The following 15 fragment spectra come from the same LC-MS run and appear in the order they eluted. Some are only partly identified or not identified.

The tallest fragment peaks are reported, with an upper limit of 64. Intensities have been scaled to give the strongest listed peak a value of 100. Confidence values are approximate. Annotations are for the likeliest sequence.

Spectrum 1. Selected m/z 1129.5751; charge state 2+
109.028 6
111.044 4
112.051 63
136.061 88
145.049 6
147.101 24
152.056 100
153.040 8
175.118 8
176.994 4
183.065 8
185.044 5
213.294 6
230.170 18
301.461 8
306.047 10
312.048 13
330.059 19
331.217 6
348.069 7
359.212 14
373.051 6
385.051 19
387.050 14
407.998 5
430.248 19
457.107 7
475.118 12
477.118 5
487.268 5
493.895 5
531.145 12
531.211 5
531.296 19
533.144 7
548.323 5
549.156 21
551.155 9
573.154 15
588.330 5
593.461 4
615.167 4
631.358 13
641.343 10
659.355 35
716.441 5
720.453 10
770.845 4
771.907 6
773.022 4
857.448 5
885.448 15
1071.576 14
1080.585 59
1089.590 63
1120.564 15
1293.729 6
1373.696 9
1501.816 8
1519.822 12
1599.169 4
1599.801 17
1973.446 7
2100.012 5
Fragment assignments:
y1: 175.118
whole tag: 230.170
a1: 331.217
b1: 359.212
b2: 430.248
int. Y(+79.97)AES: 531.145
b3: 531.296
a4: 631.358
b4-H2O: 641.343
b4: 659.355
y4: 720.453
a6: 857.448
b6: 885.448
precursor-H3PO4²⁺: 1080.585
precursor-H2O²⁺: 1120.564
y9: 1373.696
y11: 1599.801
Possible peptides: {"(+229.16)-EATQPEPIY(+79.97)AESTK(+229.16)R": 0.95}
Chemical formula: C90[13C]8H159N22[15N]2O34P | Error: -1.8 ppm | Cleavages seen: 7 of 14 | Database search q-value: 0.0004 | Species: Homo sapiens

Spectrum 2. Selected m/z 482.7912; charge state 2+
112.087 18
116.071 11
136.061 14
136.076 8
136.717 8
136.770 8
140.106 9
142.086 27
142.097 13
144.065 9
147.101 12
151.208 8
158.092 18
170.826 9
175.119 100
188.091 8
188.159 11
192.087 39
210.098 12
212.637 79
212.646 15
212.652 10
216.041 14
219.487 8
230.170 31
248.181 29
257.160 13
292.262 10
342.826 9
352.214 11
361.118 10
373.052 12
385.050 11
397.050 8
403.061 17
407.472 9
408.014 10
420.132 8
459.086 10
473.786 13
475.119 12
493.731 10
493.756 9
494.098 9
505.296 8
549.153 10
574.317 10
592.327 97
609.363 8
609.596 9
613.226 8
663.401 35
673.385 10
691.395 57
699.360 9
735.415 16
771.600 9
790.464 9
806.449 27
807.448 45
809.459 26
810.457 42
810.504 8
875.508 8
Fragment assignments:
imm(R-NH3): 112.087
y1-NH3: 158.092
y1: 175.119
whole tag: 230.170
y2-NH3: 257.160
precursor-H2O²⁺: 473.786
b3: 505.296
b4-H2O: 574.317
b4: 592.327
a5: 663.401
b5-H2O: 673.385
b5: 691.395
b6: 790.464
Possible peptides: {"(+229.16)-GAFSVVR": 0.45}

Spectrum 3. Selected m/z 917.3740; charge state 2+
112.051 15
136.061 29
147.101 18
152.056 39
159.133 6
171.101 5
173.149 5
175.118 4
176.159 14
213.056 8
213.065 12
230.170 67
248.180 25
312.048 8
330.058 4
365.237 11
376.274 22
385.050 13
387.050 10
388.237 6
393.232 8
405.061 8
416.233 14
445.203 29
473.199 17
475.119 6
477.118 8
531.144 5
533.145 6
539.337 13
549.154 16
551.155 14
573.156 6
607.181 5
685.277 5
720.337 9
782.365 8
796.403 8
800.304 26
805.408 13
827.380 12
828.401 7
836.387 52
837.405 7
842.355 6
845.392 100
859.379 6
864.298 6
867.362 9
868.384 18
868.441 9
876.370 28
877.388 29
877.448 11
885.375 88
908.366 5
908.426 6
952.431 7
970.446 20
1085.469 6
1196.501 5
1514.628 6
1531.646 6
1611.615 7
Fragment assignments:
whole tag: 230.170
y1: 376.274
a1: 445.203
b1: 473.199
y2: 539.337
b3-CH4SO: 685.277
y3: 782.365
b4-CH4SO: 800.304
b4: 864.298
precursor-H3PO4²⁺: 868.384
precursor-CH4SO²⁺: 885.375
precursor-H2O²⁺: 908.366
y5-H2O: 952.431
y5: 970.446
y6: 1085.469
y7-H2O: 1196.501
Possible peptides: {"(+229.16)-Y(+79.97)M(+15.99)EDSTY(+79.97)YK(+229.16)": 0.98}
Chemical formula: C70[13C]8H116N12[15N]2O30P2S | Error: -2.9 ppm | Cleavages seen: 6 of 8 | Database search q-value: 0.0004 | Species: Homo sapiens

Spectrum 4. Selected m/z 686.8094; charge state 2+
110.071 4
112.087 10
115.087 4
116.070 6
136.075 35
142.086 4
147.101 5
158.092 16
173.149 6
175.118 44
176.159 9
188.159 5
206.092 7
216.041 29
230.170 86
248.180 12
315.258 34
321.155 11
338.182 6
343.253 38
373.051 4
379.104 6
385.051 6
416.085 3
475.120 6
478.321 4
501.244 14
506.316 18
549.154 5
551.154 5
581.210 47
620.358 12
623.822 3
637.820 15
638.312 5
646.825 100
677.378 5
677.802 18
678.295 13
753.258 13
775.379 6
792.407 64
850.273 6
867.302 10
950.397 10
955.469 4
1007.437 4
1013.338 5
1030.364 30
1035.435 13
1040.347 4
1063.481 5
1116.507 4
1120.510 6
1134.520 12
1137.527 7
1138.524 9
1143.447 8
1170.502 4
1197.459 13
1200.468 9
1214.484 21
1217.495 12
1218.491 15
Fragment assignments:
imm(R-NH3): 112.087
imm(Y): 136.075
y1-NH3: 158.092
y1: 175.118
imm(Y(ph)): 216.041
whole tag: 230.170
a1: 315.258
y2-NH3: 321.155
y2: 338.182
b1: 343.253
int. GDY(+79.97): 416.085
a2: 478.321
b2: 506.316
y3: 581.210
b3: 620.358
precursor-H3PO4²⁺: 637.820
b4: 677.378
precursor-H2O²⁺: 677.802
precursor-NH3²⁺: 678.295
y5: 753.258
b5-NH3: 775.379
b5: 792.407
y6-NH3: 850.273
y6: 867.302
a6: 1007.437
y7-NH3: 1013.338
y7: 1030.364
b6: 1035.435
Possible peptides: {"(+229.16)-IYNGDY(+79.97)YR": 0.99}
Chemical formula: C57[13C]4H87N13[15N]O20P | Error: -1.5 ppm | Cleavages seen: 7 of 7 | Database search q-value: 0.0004 | Species: Homo sapiens

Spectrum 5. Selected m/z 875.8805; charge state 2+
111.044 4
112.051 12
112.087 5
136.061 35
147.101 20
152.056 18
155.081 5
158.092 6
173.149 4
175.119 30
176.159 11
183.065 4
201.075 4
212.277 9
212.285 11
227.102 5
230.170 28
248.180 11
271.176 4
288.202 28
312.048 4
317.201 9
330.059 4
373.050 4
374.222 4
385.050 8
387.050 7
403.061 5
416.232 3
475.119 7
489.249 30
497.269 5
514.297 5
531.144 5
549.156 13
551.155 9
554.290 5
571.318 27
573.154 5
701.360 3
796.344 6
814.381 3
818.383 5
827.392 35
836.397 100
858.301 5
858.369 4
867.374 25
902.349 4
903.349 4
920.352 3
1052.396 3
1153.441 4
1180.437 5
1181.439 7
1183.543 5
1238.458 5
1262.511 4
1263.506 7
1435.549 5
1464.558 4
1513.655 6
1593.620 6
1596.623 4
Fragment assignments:
imm(R-NH3): 112.087
y1-NH3: 158.092
y1: 175.119
whole tag: 230.170
y2-NH3: 271.176
y2: 288.202
b1: 317.201
b2: 374.222
b3: 489.249
y4-NH3: 497.269
y4: 514.297
y5-NH3: 554.290
y5: 571.318
y7-NH3: 814.381
b6-H2O: 902.349
b6-H2O isotope: 903.349
b6: 920.352
b8: 1180.437
y10: 1262.511
Possible peptides: {"(+229.16)-SGDY(+79.97)STMEGPELR": 0.99}
Chemical formula: C67[13C]4H113N17[15N]O29PS | Error: -1.1 ppm | Cleavages seen: 8 of 12 | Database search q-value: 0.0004 | Species: Homo sapiens

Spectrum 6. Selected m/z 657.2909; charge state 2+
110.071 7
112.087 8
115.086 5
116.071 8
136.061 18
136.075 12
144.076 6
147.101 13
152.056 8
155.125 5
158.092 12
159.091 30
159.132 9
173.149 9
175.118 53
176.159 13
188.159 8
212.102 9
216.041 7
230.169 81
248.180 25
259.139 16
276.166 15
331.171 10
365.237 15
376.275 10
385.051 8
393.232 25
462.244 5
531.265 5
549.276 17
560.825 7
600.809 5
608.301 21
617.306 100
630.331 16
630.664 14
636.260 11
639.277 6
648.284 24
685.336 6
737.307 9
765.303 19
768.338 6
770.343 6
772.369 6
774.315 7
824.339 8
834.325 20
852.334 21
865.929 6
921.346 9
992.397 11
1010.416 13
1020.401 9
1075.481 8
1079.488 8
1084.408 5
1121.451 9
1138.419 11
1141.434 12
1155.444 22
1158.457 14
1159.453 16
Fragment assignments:
imm(R-NH3): 112.087
imm(Y): 136.075
y1-NH3: 158.092
imm(W): 159.091
y1: 175.118
imm(Y(ph)): 216.041
whole tag: 230.169
y2-NH3: 259.139
y2: 276.166
a1: 365.237
b1: 393.232
y3: 462.244
y4-H2O: 531.265
y4: 549.276
precursor-H3PO4²⁺: 608.301
b2: 636.260
precursor-H2O²⁺: 648.284
a3: 737.307
b3: 765.303
a4: 824.339
b4-H2O: 834.325
b4: 852.334
y6: 921.346
b5-H2O: 1020.401
b6-H2O: 1121.451
Possible peptides: {"(+229.16)-YY(+79.97)ESWTR": 0.98}
Chemical formula: C55[13C]4H82N12[15N]O19P | Error: -1.5 ppm | Cleavages seen: 6 of 6 | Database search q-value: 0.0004 | Species: Homo sapiens

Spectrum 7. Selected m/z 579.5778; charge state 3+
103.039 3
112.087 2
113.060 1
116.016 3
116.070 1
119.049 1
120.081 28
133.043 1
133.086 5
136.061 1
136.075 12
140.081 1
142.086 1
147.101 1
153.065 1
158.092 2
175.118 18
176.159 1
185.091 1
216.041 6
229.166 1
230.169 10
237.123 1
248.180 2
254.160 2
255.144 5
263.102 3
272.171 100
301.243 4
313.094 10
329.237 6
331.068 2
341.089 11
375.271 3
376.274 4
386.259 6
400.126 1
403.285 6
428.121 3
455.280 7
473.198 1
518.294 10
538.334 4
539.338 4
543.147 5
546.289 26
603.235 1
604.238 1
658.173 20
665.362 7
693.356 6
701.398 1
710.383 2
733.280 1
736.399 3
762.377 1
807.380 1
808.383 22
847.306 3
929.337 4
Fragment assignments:
imm(R-NH3): 112.087
imm(F): 120.081
imm(C(cam)): 133.043
imm(Y): 136.075
y1-NH3: 158.092
y1: 175.118
imm(Y(ph)): 216.041
whole tag: 230.169
y2-H2O: 254.160
y2-NH3: 255.144
int. FD: 263.102
y2: 272.171
a1: 301.243
int. PY(+79.97)-CO: 313.094
b1: 329.237
int. Y(+79.97)S: 331.068
int. PY(+79.97): 341.089
b2: 386.259
int. PY(+79.97)S: 428.121
a3: 518.294
int. DPY(+79.97)S: 543.147
b3: 546.289
int. PY(+79.97)SDD: 658.173
a4: 665.362
b4: 693.356
b5: 808.383
y7: 929.337
Possible peptides: {"(+229.16)-VGC(+57.02)FDPY(+79.97)SDDPR": 0.95}
Chemical formula: C69[13C]4H107N17[15N]O27PS | Error: -0.0 ppm | Cleavages seen: 7 of 11 | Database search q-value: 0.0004 | Species: Homo sapiens

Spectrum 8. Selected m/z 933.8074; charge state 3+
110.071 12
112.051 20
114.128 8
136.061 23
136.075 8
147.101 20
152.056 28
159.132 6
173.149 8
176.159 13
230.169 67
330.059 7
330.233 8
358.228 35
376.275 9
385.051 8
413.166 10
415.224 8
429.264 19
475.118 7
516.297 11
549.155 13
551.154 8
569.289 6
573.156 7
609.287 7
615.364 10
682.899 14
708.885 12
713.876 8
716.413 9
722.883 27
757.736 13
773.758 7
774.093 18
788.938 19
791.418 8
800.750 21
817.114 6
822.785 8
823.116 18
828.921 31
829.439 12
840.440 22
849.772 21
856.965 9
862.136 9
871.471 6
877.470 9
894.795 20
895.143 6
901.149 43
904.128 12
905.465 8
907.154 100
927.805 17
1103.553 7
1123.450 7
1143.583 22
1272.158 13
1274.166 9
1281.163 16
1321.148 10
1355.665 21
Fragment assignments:
imm(Y): 136.075
whole tag: 230.169
a1: 330.233
b1: 358.228
b2: 429.264
b3: 516.297
b4: 615.364
b8-H2O²⁺: 713.876
b5: 716.413
b8²⁺: 722.883
b10²⁺: 828.921
y10²⁺: 856.965
precursor-H3PO4³⁺: 901.149
precursor-H2O³⁺: 927.805
y7: 1143.583
b15²⁺: 1274.166
y9: 1355.665
Possible peptides: {"(+229.16)-QASVTY(+79.97)QK(+229.16)PDK(+229.16)QEEFYA": 0.99}
Chemical formula: C115[13C]12H195N25[15N]3O40P | Error: -4.7 ppm | Cleavages seen: 9 of 16 | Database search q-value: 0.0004 | Species: Homo sapiens

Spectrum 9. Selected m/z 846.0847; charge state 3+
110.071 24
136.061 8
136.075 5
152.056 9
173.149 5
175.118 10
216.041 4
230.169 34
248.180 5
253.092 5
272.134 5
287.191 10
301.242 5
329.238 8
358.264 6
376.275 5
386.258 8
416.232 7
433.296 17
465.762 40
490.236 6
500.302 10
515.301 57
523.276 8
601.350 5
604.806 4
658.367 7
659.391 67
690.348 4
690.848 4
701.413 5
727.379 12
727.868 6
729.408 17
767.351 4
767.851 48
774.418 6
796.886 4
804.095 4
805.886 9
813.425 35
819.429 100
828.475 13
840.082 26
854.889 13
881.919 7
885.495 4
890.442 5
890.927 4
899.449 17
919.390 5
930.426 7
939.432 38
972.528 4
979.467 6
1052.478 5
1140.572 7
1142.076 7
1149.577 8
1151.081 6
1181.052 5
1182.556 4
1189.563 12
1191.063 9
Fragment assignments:
imm(Y): 136.075
imm(Y(ph)): 216.041
whole tag: 230.169
int. DR: 272.134
b1: 287.191
a2: 358.264
y1: 376.275
b2: 386.258
y2: 433.296
y6²⁺: 465.762
b3: 500.302
y7²⁺: 523.276
b4: 601.350
y8²⁺: 604.806
b5: 658.367
y4: 659.391
a6: 701.413
b6: 729.408
y5: 774.418
precursor-H3PO4³⁺: 813.425
b7: 828.475
precursor-H2O³⁺: 840.082
y12²⁺: 854.889
b14²⁺: 881.919
b8: 885.495
b15-H2O²⁺: 930.426
b15²⁺: 939.432
b9: 972.528
b17²⁺: 1052.478
Possible peptides: {"(+229.16)-GVNTGAVGSY(+79.97)IYDRDPEGK(+229.16)": 0.90, "(+229.16)-GVNTGAVGSYIY(+79.97)DRDPEGK(+229.16)": 0.05}
The site of the modification is ambiguous.
Chemical formula: C102[13C]8H173N26[15N]2O38P | Error: -3.5 ppm | Cleavages seen: 16 of 18 | Species: Homo sapiens

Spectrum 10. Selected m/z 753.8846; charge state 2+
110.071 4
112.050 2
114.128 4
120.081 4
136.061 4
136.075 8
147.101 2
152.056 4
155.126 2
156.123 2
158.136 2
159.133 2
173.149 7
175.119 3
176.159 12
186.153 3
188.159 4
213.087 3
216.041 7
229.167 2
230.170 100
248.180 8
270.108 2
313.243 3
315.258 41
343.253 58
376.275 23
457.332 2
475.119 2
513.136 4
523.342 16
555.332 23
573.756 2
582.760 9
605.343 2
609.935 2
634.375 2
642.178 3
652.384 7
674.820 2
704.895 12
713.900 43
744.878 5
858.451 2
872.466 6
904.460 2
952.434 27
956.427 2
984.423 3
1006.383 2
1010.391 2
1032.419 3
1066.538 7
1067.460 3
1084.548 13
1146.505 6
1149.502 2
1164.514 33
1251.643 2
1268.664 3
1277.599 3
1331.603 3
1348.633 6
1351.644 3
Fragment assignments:
imm(F): 120.081
imm(Y): 136.075
int. PD: 213.087
imm(Y(ph)): 216.041
whole tag: 230.170
int. PDG: 270.108
a1: 315.258
b1: 343.253
y1: 376.275
int. PDGY(+79.97): 513.136
y2: 523.342
b3: 555.332
y7-H2O²⁺: 573.756
y7²⁺: 582.760
y3-H2O: 634.375
int. PDGY(+79.97)E: 642.178
y3: 652.384
precursor-H3PO4²⁺: 704.895
precursor-H2O²⁺: 744.878
y5: 952.434
a6: 956.427
b6: 984.423
y6: 1067.460
y7-H2O: 1146.505
y7: 1164.514
Possible peptides: {"(+229.16)-LPDGY(+79.97)EFK(+229.16)": 0.99}
Chemical formula: C62[13C]8H106N11[15N]2O21P | Error: -1.8 ppm | Cleavages seen: 6 of 7 | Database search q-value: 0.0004 | Species: Homo sapiens

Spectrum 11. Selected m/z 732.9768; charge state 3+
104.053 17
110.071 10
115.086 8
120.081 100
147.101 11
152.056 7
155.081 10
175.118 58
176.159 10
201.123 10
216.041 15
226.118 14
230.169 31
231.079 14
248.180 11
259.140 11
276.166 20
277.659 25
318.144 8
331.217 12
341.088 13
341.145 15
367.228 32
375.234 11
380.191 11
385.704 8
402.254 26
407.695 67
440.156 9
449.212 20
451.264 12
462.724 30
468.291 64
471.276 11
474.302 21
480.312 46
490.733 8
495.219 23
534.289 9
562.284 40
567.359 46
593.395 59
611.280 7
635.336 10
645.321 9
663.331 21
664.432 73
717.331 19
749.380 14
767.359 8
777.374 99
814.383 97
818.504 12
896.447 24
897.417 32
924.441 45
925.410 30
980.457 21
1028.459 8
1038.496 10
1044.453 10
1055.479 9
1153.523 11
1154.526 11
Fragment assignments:
imm(M): 104.053
imm(F): 120.081
y1: 175.118
int. VT: 201.123
imm(Y(ph)): 216.041
whole tag: 230.169
y2-NH3: 259.140
y2: 276.166
b1: 331.217
int. PY(+79.97): 341.088
y3: 375.234
b2: 402.254
y6²⁺: 407.695
int. PY(+79.97)V: 440.156
y7-H3PO4²⁺: 449.212
y4: 474.302
a3: 534.289
b3: 562.284
a4: 635.336
b4-H2O: 645.321
b4: 663.331
y5: 717.331
a5: 749.380
b5: 777.374
y6: 814.383
a6: 896.447
y7-H3PO4: 897.417
b6: 924.441
y8-H3PO4: 1044.453
b7: 1055.479
Possible peptides: {"(+229.16)-TAC(+57.02)TNFMM(+15.99)T(+79.97)PY(+79.97)VVTR": 0.85, "(+229.16)-TAC(+57.02)TNFM(+15.99)MT(+79.97)PY(+79.97)VVTR": 0.15}
The site of the modification is ambiguous.
Chemical formula: C85[13C]4H144N21[15N]O32P2S3 | Error: +1.2 ppm | Cleavages seen: 13 of 14 | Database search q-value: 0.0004 | Species: Homo sapiens

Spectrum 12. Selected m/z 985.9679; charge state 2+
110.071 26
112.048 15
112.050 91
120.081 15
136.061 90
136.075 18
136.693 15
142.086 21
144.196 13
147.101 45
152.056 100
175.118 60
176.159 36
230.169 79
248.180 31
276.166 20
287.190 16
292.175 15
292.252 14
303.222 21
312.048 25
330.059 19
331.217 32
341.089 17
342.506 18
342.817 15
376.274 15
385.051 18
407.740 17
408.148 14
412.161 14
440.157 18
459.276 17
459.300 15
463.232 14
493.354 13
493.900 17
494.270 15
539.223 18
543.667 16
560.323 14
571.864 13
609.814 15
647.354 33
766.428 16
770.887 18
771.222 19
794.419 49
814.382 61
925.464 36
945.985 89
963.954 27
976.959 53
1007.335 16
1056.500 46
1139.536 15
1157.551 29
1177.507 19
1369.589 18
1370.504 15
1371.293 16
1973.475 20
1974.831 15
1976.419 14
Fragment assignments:
imm(F): 120.081
imm(Y): 136.075
y1: 175.118
whole tag: 230.169
y2: 276.166
a1: 303.222
b1: 331.217
int. PY(+79.97)V: 440.157
b3: 459.276
int. PY(+79.97)VV: 539.223
b4: 560.323
b5: 647.354
a6: 766.428
b6: 794.419
y6: 814.382
b7: 925.464
precursor-H2O²⁺: 976.959
b8: 1056.500
b9-H2O: 1139.536
b9: 1157.551
y9: 1177.507
Possible peptides: {"(+229.16)-TAGTSFMMTPY(+79.97)VVTR": 0.99}
Chemical formula: C81[13C]4H137N19[15N]O27PS2 | Error: -1.7 ppm | Cleavages seen: 10 of 14 | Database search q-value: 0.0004

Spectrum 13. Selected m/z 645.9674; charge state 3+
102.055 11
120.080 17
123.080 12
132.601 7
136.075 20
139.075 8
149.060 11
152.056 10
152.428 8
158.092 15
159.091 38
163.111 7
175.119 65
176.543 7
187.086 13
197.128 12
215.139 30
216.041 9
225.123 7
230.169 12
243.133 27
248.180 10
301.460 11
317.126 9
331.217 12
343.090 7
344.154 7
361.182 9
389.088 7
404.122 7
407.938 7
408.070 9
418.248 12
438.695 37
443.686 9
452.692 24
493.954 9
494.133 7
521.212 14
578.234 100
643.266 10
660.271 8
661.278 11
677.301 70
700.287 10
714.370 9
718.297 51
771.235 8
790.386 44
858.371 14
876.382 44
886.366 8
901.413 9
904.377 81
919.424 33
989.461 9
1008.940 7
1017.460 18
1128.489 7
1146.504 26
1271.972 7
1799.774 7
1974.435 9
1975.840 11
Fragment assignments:
imm(E): 102.055
imm(Y): 136.075
y1-NH3: 158.092
imm(W): 159.091
y1: 175.119
int. IE-CO: 215.139
imm(Y(ph)): 216.041
int. IE-H2O: 225.123
whole tag: 230.169
int. IE: 243.133
int. VGC(+57.02): 317.126
b1: 331.217
y3-NH3: 344.154
y3: 361.182
int. GC(+57.02)AD: 404.122
b2: 418.248
y4: 521.212
y5: 578.234
b3-H2O: 643.266
y6-NH3: 660.271
b3: 661.278
y6: 677.301
b4-H2O: 700.287
b4: 718.297
y7: 790.386
a5: 876.382
b5-H2O: 886.366
y8-H2O: 901.413
b5: 904.377
y8: 919.424
a6: 989.461
b6: 1017.460
b7-H2O: 1128.489
b7: 1146.504
Possible peptides: {"(+229.16)-TSY(+79.97)GWIEIVGC(+57.02)ADR": 0.99}
Chemical formula: C79[13C]4H128N20[15N]O28PS | Error: +0.2 ppm | Cleavages seen: 12 of 13 | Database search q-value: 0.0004 | Species: Homo sapiens

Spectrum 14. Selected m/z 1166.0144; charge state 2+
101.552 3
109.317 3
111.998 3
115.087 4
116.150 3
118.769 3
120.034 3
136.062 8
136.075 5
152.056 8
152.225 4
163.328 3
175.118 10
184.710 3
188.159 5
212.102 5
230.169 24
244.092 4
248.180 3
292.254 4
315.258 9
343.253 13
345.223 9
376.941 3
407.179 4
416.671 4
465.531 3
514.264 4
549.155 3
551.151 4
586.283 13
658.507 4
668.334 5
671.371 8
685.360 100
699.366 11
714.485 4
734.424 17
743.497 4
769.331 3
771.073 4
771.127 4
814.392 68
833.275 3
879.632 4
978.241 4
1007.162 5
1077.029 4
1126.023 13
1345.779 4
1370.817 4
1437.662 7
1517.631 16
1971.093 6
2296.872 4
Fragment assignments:
imm(Y): 136.075
y1: 175.118
int. PN: 212.102
whole tag: 230.169
int. NE: 244.092
a1: 315.258
b1: 343.253
y3: 345.223
b2: 586.283
y6-NH3: 668.334
a3: 671.371
y6: 685.360
b3: 699.366
b4: 814.392
int. PFTY(+79.97)ED: 833.275
y12: 1517.631
Possible peptides: {"(+229.16)-IY(+79.97)IDPFTY(+79.97)EDPNEAVR": 0.85}
Chemical formula: C97[13C]4H150N21[15N]O37P2 | Error: +1.3 ppm | Cleavages seen: 7 of 15

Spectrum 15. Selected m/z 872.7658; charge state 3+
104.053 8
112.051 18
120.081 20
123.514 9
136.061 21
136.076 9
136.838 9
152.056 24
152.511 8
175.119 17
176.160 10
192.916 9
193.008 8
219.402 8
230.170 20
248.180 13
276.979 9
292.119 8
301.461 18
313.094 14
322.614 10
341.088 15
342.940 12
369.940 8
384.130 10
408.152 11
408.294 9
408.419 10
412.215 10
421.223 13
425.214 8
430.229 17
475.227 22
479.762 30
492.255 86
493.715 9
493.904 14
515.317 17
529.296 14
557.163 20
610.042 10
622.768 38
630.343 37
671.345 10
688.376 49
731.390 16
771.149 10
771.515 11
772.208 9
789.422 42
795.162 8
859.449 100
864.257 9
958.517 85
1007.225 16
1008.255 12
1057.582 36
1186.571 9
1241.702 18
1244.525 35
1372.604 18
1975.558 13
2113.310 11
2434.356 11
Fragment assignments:
imm(M): 104.053
imm(Y): 136.076
y1: 175.119
whole tag: 230.170
int. PY(+79.97)-CO: 313.094
int. PY(+79.97): 341.088
y4-NH3: 475.227
y4: 492.255
b2: 515.317
int. PY(+79.97)DT: 557.163
y10²⁺: 622.768
b3: 630.343
y6-NH3: 671.345
y6: 688.376
b4: 731.390
y7: 789.422
b5: 859.449
b6: 958.517
b7: 1057.582
b9: 1241.702
y10: 1244.525
Possible peptides: {"(+229.16)-WVDTQVVLAMPY(+79.97)DTPVPGYR": 0.99}
Chemical formula: C115[13C]4H180N26[15N]O35PS | Error: +2.2 ppm | Cleavages seen: 12 of 19 | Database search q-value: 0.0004

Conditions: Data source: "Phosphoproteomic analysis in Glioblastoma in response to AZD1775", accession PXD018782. Species sampled: Homo sapiens. Recorded for this sample: strain: patient-derived xenograft line GBM12; material: glioblastoma xenograft tumour tissue; health: glioblastoma; method: TMT5plex labelling. Proteolytic enzyme: trypsin. The fragments were produced by HCD.